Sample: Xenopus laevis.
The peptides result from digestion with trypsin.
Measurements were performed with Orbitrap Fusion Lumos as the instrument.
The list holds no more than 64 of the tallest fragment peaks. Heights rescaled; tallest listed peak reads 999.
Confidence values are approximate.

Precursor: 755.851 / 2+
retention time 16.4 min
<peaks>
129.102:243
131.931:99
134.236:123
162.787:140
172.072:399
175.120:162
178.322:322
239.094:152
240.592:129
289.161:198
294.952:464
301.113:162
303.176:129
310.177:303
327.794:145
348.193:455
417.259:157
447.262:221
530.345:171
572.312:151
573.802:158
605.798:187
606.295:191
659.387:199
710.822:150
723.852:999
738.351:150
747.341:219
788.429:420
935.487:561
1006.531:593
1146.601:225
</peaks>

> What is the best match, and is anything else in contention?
{"GNEGM(ox)AFEELKNR": 0.99}

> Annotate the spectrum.
175.120 → y1 +R
289.161 → y2 +N
417.259 → y3 +K
530.345 → y4 +L
659.387 → y5 +E
788.429 → y6 +E
935.487 → y7 +F
1006.531 → y8 +A
605.798 → y10²⁺ +GM(ox)
172.072 → b2 +GN
301.113 → b3 +E
573.802 → y10-CH4SO²⁺
723.852 → p-CH4SO²⁺
747.341 → p-NH3²⁺
606.295 → y10²⁺ iso1